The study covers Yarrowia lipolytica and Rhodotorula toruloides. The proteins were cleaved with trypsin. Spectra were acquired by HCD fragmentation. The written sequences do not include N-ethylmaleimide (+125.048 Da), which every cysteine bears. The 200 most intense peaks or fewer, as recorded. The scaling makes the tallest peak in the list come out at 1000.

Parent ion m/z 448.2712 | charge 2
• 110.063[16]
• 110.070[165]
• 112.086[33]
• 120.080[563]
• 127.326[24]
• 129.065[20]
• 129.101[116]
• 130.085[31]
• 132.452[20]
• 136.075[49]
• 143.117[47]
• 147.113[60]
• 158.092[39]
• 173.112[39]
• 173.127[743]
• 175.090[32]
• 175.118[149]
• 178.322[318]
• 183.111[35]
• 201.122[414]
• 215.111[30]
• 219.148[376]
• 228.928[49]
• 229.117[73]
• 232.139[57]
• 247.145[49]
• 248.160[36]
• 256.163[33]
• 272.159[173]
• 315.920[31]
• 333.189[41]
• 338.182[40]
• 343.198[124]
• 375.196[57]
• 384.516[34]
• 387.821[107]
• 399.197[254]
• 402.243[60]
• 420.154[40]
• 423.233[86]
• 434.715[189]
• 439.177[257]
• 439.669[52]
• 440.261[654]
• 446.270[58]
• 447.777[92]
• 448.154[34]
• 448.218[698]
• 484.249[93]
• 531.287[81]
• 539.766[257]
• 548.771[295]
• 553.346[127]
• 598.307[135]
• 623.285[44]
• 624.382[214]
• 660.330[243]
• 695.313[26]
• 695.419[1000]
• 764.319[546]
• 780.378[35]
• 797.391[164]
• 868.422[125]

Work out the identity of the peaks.
175.118: y1+, 440.261: y4+, 553.346: y5+, 624.382: y6+, 695.419: y7+, 201.122: b2+, 272.159: b3+, 343.198: b4+, 158.092: y1-NH3+, 423.233: y4-NH3+, 183.111: b2-H2O+, 173.127: a2+, 256.163: internal-AAL, 112.086: immonium R-NH3

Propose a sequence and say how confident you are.
TVAALPPAR, 99%

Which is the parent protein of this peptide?
Aromatic amino acid aminotransferase I (Rt10032_c09g3920, A0A511KHQ1, Rhodotorula toruloides), residues 2 to 10; number of other genes with the same peptide: 2.